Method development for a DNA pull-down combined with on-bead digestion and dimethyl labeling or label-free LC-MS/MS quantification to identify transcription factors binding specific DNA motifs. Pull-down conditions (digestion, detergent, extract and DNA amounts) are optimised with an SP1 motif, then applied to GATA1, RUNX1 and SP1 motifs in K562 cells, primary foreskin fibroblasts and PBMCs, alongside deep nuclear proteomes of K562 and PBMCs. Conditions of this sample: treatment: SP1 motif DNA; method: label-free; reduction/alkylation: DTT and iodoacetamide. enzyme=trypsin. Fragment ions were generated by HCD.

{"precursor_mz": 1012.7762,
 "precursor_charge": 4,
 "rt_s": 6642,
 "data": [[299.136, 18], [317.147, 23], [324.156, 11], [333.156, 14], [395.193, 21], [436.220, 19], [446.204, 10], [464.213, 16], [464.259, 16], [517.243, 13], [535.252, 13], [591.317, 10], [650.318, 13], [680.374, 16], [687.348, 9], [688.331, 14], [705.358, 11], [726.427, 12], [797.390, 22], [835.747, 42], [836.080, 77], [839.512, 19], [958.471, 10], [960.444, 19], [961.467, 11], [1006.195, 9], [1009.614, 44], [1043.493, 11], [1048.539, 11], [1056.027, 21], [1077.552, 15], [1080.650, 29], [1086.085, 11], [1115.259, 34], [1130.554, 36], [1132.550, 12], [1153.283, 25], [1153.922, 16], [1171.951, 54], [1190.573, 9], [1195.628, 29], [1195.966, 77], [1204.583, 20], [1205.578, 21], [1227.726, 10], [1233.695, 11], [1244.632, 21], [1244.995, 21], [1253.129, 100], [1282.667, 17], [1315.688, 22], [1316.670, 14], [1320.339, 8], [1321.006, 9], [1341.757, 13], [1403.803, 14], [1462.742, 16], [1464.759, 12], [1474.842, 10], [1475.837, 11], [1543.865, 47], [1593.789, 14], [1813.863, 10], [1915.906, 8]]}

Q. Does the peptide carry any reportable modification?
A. Nope.

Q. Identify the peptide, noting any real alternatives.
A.
- TTNFAGILSQGLRIAPPEAPVTGYMFGKGIYFADMVSK	99%

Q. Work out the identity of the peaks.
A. 299.136 [b3-H2O], 317.147 [b3], 324.156 [internal PPE], 333.156 [internal NFA], 395.193 [internal APPE], 436.220 [a4], 446.204 [b4-H2O], 464.213 [b4], 464.259 [y4], 517.243 [b5-H2O], 535.252 [b5], 591.317 [internal PPEAPV], 650.318 [y6], 680.374 [b13^2], 687.348 [b7-H2O], 688.331 [b7-NH3], 705.358 [b7], 797.390 [y7], 835.747 [y23^3], 836.080 [y23^3 13C], 960.444 [y8], 1048.539 [y29^3], 1056.027 [y19^2], 1077.552 [y30^3], 1115.259 [y31^3], 1130.554 [y10], 1171.951 [y33^3], 1195.628 [b34^3], 1195.966 [b34^3 13C], 1204.583 [y22^2], 1244.632 [y35^3], 1253.129 [y23^2], 1282.667 [y36^3], 1315.688 [y12], 1462.742 [y13], 1543.865 [b15], 1593.789 [y14], 1813.863 [y16]